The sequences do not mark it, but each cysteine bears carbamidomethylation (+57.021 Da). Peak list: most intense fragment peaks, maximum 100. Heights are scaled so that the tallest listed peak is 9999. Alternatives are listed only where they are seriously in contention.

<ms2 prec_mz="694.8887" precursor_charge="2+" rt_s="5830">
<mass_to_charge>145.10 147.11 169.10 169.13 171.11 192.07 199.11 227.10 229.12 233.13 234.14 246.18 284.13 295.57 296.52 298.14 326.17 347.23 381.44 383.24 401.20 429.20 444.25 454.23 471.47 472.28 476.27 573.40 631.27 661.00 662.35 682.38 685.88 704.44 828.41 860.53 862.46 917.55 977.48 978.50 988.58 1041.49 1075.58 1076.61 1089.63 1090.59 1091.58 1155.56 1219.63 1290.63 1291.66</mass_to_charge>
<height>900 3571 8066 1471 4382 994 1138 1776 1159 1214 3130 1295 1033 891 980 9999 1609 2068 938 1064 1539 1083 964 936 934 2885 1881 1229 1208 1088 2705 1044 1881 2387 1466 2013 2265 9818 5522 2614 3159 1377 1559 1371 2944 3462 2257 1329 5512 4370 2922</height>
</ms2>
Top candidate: GIETAGGVMTVLIK (fair); or GLETAGGVMTVLIK (speculative)
The I/L forms fit the peaks equally well.
Measured neutral mass: 1387.763 Da
What each peak is under the best match: {"917.55": "y9+", "171.11": "b2+", "147.11": "y1+", "988.58": "y10+", "1089.63": "y11+", "704.44": "y6+", "860.53": "y8+", "401.20": "b4+", "573.40": "y5+", "454.23": "b5-H2O+"}

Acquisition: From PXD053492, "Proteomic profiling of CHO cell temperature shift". The sample was prepared from Cricetulus griseus. Recorded for this sample: strain: CHO-K1 (monoclonal antibody producing); material: cells; medium: SFM-II; treatment: temperature shift to 31 °C. Peptides were produced with trypsin as the protease. Instrument = Orbitrap Eclipse; fragmentation = HCD.